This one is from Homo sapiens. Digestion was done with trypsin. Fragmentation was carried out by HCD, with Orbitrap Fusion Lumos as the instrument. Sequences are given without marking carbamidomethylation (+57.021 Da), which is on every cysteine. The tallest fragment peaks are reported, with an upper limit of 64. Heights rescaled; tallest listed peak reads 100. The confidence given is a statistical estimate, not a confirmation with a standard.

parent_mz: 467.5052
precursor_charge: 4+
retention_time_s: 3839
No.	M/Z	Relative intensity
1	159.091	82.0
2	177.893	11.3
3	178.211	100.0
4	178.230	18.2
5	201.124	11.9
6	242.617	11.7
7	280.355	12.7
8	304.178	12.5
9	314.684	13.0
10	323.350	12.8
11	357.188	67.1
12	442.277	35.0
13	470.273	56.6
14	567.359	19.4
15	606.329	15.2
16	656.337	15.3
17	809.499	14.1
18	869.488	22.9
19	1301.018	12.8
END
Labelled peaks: Imm-W 159.091, b3 357.188, a4 442.277, b4 470.273, y5 567.359, y9^2 606.329, y6 809.499
ID: RAELWDTWK(gg)VAHLK
Est. probability: 0.90
Modified residues: a diglycine remnant of ubiquitin on K9
Elemental formula: C86H131N25O22
Explained intensity: 53%
Cleavages seen: 5 of 13
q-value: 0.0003
Organism: Homo sapiens
Order not fixed by the main ion series: R1-E3, D6-W8, V10-K14